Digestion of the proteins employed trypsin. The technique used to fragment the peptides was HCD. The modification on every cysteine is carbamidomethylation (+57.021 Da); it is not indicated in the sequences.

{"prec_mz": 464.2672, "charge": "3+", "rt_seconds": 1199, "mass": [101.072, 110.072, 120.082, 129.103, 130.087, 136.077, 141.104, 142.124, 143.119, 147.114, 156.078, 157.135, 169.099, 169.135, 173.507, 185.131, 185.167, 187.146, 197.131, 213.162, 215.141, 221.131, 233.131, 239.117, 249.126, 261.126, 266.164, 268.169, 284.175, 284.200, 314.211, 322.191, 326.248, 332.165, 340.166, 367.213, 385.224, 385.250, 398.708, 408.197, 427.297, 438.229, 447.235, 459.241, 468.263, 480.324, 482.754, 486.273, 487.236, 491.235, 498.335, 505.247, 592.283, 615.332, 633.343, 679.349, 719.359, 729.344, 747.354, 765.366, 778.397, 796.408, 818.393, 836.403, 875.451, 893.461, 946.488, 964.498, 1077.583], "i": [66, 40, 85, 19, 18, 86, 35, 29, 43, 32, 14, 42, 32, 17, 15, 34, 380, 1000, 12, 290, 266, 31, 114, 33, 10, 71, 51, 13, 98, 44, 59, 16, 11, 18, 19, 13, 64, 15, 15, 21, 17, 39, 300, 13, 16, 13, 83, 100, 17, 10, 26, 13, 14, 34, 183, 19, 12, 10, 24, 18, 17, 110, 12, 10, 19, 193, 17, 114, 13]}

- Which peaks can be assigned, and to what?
  a2: 187.146
internal LV-CO: 185.167
y7^2+: 447.235
internal LV: 213.162
b2: 215.141
y7: 893.461
y5: 633.343
y8: 964.498
internal PY-CO: 233.131
y6: 796.408
y4: 486.273
y2: 284.175
imm. Y: 136.077
imm. F: 120.082
y8^2+: 482.754
internal PY: 261.126
y3: 385.224
b3: 314.211
y2-H2O: 266.164
internal VIA: 284.200
internal IA-CO: 157.135
imm. H: 110.072
y7-H2O^2+: 438.229
internal AP-CO: 141.104
y5-H2O: 615.332
internal IA: 185.131
internal TH: 239.117
internal AP: 169.099
y1: 147.114
internal FT-CO: 221.131
b5: 498.335
internal PYFTTH: 747.354
internal PYF: 408.197
y7-H2O: 875.451
y1-H2O: 129.103
internal TTH: 340.166
internal APY: 332.165
y1-NH3: 130.087
y6-H2O: 778.397
y8-H2O: 946.488
b4: 427.297
internal FTTH: 487.236
y4-H2O: 468.263
y6^2+: 398.708
b5-H2O: 480.324
y3-H2O: 367.213
y9: 1077.583
b2-H2O: 197.131
internal LVI: 326.248
internal FT: 249.126

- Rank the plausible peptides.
  TLVIAPYFTTHK, firm

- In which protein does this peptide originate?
  Homocysteine/cysteine synthase (MET17, P06106), residues 387 to 398.